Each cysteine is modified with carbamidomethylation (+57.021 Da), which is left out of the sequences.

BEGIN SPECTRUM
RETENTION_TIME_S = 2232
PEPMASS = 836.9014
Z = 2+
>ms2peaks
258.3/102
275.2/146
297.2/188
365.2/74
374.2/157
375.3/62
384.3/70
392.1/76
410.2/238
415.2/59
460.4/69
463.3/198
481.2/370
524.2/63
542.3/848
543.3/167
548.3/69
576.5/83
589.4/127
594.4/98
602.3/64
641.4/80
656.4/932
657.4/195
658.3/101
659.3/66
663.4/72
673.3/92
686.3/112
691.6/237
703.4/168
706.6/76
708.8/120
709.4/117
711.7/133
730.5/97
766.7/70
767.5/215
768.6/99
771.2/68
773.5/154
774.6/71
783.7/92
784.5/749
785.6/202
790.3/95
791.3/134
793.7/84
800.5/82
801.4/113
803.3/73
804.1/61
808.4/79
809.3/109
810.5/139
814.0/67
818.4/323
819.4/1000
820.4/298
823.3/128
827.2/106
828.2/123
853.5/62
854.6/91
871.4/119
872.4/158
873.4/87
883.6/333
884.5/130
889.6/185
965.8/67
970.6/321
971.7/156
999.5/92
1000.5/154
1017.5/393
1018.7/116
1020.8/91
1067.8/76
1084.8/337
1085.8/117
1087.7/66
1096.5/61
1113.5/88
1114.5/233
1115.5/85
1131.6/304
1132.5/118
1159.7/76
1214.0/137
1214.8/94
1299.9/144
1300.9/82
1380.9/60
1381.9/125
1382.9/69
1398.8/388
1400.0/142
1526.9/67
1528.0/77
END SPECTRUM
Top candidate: AAADMENSVQNPAVQK
Estimated probability: 99%
Monoisotopic mass: 1671.7886 Da; Error: -0.2 ppm; Matched intensity: 53%; Backbone bonds with an ion: 12 of 15; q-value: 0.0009; Protein match: SAP domain-containing protein (GIV09, Q5GAK7); Position in protein: 326-341; Taxon: Grouper iridovirus; Measured neutral mass: 1671.788 Da
Peak labels:
m/z 656.4: y6
m/z 542.3: y5
m/z 784.5: y7
m/z 1017.5: b10
m/z 1398.8: b14
m/z 1084.8: y10
m/z 883.6: y8
m/z 970.6: y9
m/z 1131.6: b11
m/z 1114.5: b11-17
m/z 767.5: y7-17
m/z 785.6: y7 iso1
m/z 657.4: y6 iso1
m/z 703.4: b7
m/z 543.3: y5 iso1
m/z 872.4: b9-17
m/z 374.2: y3
m/z 971.7: y9 iso1
m/z 1000.5: b10-17
m/z 275.2: y2
m/z 1400.0: b14 iso1
m/z 884.5: y8 iso1
m/z 589.4: b6
m/z 828.2: parent-18(2+)
m/z 871.4: b9-18
m/z 1132.5: b11 iso1
m/z 1085.8: y10 iso1
m/z 801.4: y15(2+)
m/z 686.3: b7-17
m/z 258.3: y2-17
m/z 768.6: y7-17 iso1
m/z 730.5: y13(2+)
m/z 790.3: b8
m/z 999.5: b10-18
m/z 1113.5: b11-18
m/z 873.4: b9-17 iso1
m/z 1115.5: b11-17 iso1
m/z 1528.0: b15 iso1
m/z 460.4: b5
m/z 1526.9: b15

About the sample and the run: Taxon: Grouper iridovirus. Recorded for this sample: strain: grouper kidney (GK) cell line; material: culture supernatant (secretome); treatment: Grouper iridovirus infection; dose: MOI 0.1; time: 24 hours post infection; extract: 0.1 µm filtered, 3 kDa concentrated supernatant proteins. The peptides come from proteins digested with trypsin. For these measurements the instrument was LTQ Orbitrap Velos and fragmentation was done by CID. Expect fragment mass errors of up to 0.5 m/z.